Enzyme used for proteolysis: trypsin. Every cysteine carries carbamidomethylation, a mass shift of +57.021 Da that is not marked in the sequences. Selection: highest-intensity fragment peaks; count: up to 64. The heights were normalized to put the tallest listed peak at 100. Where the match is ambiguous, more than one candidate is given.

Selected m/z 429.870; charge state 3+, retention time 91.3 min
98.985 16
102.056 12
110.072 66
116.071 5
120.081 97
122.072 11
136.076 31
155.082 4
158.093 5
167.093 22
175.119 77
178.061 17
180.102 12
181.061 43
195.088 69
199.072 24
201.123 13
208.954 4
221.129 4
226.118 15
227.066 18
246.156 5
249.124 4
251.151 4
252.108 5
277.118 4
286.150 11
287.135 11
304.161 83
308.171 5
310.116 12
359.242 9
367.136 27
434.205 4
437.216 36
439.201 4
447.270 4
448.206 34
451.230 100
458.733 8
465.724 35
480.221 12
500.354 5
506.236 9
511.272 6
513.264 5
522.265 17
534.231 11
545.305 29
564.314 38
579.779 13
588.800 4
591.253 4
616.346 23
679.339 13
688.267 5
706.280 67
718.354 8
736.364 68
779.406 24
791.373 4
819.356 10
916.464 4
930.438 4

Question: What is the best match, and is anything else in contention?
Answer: EDLGHGDLFER
Match confidence: 0.99

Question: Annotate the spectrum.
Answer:
ion	m/z
y1+	175.119
y2+	304.161
y3+	451.230
y3++	226.118
y4+	564.314
y5+	679.339
y6+	736.364
y7++	437.216
y8+	930.438
y8++	465.724
y9++	522.265
y10++	579.779
y1-NH3+	158.093
y2-H2O+	286.150
y2-NH3+	287.135
y3-NH3+	434.205
y6-H2O+	718.354
y9-H2O++	513.264
b2-H2O+	227.066
b5-H2O+	534.231
b6-H2O+	591.253
b7-H2O+	706.280
b8-H2O+	819.356
a1+	102.056
GH-CO internal	167.093
GH internal	195.088
FE-CO internal	249.124
GHG internal	252.108
FE internal	277.118
LGH internal	308.171
HGD internal	310.116
GHGD internal	367.136
imm. H	110.072
imm. F	120.081
Looks chimeric with: LM[+15.9949]LHYAGELAR, 3+, precursor 430.56. Ions: y2+ 246.156, y3+ 359.242, b4+ 511.272, y5+ 545.305, y7+ 779.406, y8+ 916.464